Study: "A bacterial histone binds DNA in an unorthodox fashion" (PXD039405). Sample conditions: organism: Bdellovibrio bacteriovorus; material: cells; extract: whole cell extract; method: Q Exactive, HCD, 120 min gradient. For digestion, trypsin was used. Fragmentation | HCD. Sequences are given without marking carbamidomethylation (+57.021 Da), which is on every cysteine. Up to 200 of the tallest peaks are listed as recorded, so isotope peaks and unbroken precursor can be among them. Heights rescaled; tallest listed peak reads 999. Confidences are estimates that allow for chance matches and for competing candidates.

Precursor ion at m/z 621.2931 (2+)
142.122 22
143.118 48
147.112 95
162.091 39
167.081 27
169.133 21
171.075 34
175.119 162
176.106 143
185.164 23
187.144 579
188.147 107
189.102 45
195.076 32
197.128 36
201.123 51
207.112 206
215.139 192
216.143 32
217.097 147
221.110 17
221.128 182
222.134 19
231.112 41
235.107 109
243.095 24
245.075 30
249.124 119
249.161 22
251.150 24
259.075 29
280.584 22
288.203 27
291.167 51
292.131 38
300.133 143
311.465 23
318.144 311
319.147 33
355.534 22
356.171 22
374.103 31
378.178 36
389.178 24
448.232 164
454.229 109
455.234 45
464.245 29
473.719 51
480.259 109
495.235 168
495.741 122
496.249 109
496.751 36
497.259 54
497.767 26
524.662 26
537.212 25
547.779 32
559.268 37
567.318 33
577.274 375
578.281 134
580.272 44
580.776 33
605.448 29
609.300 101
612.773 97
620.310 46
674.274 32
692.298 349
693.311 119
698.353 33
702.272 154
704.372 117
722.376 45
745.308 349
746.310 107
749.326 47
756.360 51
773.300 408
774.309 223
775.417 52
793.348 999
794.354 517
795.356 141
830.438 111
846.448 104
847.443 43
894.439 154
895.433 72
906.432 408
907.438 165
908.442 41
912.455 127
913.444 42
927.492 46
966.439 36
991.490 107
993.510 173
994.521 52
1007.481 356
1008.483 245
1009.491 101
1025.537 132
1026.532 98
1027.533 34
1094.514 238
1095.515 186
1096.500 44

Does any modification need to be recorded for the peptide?
The answer is no.

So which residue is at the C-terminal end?
Residue: arginine (R).

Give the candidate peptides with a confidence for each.
1) FSTLTDECLR | confident, 99%

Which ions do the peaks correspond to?
175.119 -> y1, 288.203 -> y2, 448.232 -> y3, 577.274 -> y4, 692.298 -> y5, 793.348 -> y6, 906.432 -> y7, 1007.481 -> y8, 1094.514 -> y9, 235.107 -> b2, 559.268 -> y4-H2O, 495.235 -> y8-H2O^2, 217.097 -> b2-H2O, 318.144 -> b3-H2O, 207.112 -> a2, 187.144 -> int(TL-CO), 197.128 -> int(TL-H2O), 215.139 -> int(TL), 245.075 -> int(DE), 188.147 -> int(TL-CO) M+1, 216.143 -> int(TL) M+1, 319.147 -> b3-H2O M+1, 495.741 -> y8-H2O^2 M+1, 578.281 -> y4 M+1, 794.354 -> y6 M+1, 795.356 -> y6 M+2, 907.438 -> y7 M+1, 908.442 -> y7 M+2, 1008.483 -> y8 M+1, 1009.491 -> y8 M+2, 1095.515 -> y9 M+1